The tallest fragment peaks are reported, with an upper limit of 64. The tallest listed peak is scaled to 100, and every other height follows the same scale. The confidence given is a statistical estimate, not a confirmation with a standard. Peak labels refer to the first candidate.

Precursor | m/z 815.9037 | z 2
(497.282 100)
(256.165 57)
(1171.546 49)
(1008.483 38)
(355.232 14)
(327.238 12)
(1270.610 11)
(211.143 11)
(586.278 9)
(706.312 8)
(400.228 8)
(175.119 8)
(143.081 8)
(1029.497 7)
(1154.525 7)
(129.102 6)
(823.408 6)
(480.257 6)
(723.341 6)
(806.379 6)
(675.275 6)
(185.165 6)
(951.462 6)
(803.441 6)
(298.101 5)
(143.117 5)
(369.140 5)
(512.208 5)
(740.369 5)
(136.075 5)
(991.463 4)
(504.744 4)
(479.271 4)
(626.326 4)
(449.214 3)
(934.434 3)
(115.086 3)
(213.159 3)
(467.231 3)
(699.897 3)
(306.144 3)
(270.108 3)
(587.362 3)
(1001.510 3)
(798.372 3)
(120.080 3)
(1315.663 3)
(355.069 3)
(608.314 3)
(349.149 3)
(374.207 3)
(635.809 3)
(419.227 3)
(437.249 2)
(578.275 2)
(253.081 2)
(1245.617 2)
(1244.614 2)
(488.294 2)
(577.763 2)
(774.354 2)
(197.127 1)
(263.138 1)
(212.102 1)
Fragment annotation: nothing assigned
Match: unassigned
Measured neutral mass: 1629.793 Da

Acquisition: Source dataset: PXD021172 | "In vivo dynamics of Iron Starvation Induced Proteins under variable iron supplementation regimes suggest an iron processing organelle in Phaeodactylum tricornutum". The sample was taken from Phaeodactylum tricornutum. Recorded for this sample: material: cells. Proteins were proteolysed with trypsin. Instrument: Q Exactive Plus.